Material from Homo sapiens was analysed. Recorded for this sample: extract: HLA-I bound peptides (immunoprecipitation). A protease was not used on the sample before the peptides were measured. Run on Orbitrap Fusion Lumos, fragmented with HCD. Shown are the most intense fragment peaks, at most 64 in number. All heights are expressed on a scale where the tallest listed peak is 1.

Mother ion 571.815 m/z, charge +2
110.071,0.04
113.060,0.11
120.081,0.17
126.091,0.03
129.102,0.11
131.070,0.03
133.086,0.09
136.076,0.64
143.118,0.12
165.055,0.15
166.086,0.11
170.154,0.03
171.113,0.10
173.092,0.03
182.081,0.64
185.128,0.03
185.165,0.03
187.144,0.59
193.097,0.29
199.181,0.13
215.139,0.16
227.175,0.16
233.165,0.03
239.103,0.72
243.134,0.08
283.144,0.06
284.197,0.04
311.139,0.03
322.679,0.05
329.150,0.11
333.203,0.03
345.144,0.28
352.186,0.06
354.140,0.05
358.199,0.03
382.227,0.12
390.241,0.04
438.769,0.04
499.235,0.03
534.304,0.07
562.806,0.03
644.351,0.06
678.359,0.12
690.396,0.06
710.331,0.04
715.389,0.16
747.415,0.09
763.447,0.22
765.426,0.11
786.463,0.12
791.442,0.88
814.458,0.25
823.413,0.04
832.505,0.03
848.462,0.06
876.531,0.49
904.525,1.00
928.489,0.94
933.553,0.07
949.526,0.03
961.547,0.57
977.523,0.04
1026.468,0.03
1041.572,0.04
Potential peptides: {"TLYRSGLLGY": "99%"}
Modifications: none
Bond coverage: 8 of 9
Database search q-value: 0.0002
Order taken from the database: S5-G6
Peaks accounted for: 136.076 is Imm-Y | 143.118 is internal-GL-CO | 171.113 is internal-GL | 182.081 is y1 | 187.144 is a2 | 199.181 is internal-LL-CO | 215.139 is b2 | 227.175 is internal-LL | 239.103 is y2 | 284.197 is internal-GLL | 352.186 is y3 | 534.304 is b4 | 562.806 is precursor-H2O^2 | 678.359 is b6 | 747.415 is y7-H2O | 763.447 is a7 | 765.426 is y7 | 791.442 is b7 | 876.531 is a8 | 904.525 is b8 | 928.489 is y8 | 933.553 is a9 | 961.547 is b9 | 1041.572 is y9